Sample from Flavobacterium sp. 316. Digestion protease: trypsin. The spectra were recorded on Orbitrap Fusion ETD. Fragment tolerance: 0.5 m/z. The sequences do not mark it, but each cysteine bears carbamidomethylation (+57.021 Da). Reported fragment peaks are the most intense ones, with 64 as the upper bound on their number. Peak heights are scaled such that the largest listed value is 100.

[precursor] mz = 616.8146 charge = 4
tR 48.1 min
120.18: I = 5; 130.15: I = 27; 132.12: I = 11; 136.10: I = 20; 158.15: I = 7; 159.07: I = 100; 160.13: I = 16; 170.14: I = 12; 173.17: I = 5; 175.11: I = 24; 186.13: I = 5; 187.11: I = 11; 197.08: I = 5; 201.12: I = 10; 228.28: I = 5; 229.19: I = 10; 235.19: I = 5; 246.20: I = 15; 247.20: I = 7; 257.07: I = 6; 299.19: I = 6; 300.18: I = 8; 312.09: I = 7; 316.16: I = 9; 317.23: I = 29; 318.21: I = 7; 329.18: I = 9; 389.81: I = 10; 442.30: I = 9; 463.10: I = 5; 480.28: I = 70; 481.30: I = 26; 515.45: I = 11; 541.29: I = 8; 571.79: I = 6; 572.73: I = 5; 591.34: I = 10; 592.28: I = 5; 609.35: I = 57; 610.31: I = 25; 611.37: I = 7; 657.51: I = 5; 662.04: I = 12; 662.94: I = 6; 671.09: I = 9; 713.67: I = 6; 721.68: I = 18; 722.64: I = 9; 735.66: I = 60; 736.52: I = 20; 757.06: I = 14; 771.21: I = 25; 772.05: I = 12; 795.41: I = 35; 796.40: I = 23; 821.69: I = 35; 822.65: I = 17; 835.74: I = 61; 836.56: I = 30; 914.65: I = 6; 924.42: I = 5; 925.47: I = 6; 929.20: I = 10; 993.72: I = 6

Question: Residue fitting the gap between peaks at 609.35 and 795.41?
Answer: Delta = 186.06; match: tryptophan (W) (residue mass 186.08).

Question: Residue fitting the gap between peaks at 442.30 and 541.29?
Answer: Gap of 98.99 observed, consistent with residue mass 99.07 for valine (V).

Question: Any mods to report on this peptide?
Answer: No, none to report.

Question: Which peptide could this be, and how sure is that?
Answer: GRDLVNAFRLPTEAEWEYAAR
Posterior probability: 0.99

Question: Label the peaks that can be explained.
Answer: 159.07 is immonium W; 480.28 is y4+; 835.74 is b15++; 735.66 is b13++; 609.35 is y5+; 795.41 is y6+; 317.23 is y3+; 481.30 is y4+ 13C; 771.21 is b14++; 610.31 is y5+ 13C; 175.11 is y1+; 136.10 is immonium Y; 246.20 is y2+; 662.04 is y11++ or b12-H2O++; 515.45 is b9++; 229.19 is y2-NH3+; 591.34 is y5-H2O+; 442.30 is b4+; 671.09 is b12++; 329.18 is b3+; 541.29 is b5+; 300.18 is y3-NH3+; 312.09 is b3-NH3+; 158.15 is y1-NH3+; 299.19 is y3-H2O+; 571.79 is b10++; 197.08 is b2-NH3+; 924.42 is y7+; 120.18 is immonium F; 186.13 is a2+